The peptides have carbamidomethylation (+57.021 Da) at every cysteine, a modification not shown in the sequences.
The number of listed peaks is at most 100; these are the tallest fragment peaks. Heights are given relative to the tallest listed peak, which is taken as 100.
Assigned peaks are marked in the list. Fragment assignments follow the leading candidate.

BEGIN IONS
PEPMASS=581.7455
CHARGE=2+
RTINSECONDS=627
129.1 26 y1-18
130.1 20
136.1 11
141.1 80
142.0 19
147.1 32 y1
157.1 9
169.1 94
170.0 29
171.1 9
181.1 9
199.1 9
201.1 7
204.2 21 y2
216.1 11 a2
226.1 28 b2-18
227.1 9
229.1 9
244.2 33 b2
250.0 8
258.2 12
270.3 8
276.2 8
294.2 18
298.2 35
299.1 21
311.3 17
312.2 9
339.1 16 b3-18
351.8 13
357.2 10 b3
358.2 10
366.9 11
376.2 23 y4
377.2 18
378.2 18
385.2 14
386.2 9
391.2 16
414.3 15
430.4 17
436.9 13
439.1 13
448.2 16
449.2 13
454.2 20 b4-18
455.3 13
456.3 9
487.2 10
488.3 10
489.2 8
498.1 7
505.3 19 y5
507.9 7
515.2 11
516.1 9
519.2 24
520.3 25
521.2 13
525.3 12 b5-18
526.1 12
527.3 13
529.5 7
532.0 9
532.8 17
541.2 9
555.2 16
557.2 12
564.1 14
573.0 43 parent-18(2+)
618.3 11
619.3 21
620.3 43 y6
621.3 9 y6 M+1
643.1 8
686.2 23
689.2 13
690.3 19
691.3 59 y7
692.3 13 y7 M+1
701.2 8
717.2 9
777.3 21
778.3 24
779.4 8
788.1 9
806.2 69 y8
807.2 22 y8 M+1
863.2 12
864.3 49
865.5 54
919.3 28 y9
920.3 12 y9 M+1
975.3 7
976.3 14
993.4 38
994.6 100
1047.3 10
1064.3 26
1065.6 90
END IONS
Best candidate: ENLDADEGDGK
ID confidence: confident
Molecular formula: C45H71N13O23 | Calculated monoisotopic mass: 1161.4786 Da | Mass error: -1.8 ppm | Matched intensity: 27% | Cleavages seen: 8 of 10 | Observed mass: 1161.476 Da | Residues the ladder does not order: E1-N2, G8-D9

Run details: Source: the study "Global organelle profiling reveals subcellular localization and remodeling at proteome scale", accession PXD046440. Organisms in this study: Homo sapiens and Human coronavirus OC43. Recorded for this sample: strain: HEK293; material: cells. The enzyme used for digestion was trypsin. Spectra were recorded on Orbitrap Fusion Lumos using HCD fragmentation. The fragment scans are low resolution (about ±0.5 m/z).